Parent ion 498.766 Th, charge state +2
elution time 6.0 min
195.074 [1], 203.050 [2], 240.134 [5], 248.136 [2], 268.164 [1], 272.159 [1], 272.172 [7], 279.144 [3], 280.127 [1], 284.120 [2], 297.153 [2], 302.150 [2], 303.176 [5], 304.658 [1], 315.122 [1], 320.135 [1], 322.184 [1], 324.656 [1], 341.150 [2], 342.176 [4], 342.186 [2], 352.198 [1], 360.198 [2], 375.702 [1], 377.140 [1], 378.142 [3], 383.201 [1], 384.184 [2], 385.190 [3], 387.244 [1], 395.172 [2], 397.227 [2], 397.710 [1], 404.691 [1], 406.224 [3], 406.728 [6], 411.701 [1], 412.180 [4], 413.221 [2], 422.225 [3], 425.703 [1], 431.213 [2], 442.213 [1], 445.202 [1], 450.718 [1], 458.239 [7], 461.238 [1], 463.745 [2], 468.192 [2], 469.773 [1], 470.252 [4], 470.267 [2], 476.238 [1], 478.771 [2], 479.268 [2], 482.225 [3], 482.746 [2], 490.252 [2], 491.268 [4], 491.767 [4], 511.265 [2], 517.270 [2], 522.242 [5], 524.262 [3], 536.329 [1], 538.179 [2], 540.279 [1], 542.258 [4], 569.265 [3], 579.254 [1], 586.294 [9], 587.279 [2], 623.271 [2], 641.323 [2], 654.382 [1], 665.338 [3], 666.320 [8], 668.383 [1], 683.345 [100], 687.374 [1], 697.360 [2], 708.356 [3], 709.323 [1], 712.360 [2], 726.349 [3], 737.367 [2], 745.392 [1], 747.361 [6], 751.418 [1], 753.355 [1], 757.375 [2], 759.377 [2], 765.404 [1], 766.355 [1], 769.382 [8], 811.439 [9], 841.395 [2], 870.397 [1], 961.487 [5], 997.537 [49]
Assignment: GQKPQGEPR, confident, 99%
Formula: C41H69N15O14
Protein match: DUF4136 domain-containing protein (CCNA_00124, A0A0H3C597)
Protein positions: 166-174
Taxon: Caulobacter vibrioides
Observed mass: 995.517 Da
Order taken from the database: G6-E7, P8-R9
Interpreted peaks: 272.17 -> y2 | 458.24 -> y4 | 586.29 -> y5 | 683.35 -> y6 | 342.18 -> y6++ | 811.44 -> y7 | 406.22 -> y7++ | 470.25 -> y8++ | 383.20 -> y3-H2O | 384.18 -> y3-NH3 | 569.27 -> y5-NH3 | 665.34 -> y6-H2O | 666.32 -> y6-NH3 | 397.71 -> y7-NH3++ | 297.15 -> b3-NH3 | 490.25 -> p-NH3++ | 412.18 -> internal PQGE

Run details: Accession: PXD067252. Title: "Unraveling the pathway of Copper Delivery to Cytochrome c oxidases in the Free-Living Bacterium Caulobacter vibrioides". organism=Caulobacter vibrioides NA1000. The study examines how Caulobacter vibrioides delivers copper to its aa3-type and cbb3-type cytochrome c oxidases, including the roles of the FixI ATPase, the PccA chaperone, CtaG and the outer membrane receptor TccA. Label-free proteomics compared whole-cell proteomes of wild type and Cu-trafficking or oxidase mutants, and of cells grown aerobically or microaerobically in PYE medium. The sample: strain: NA1000; material: whole cells. Protease for the digest: trypsin. Acquisition instrument: timsTOF Pro.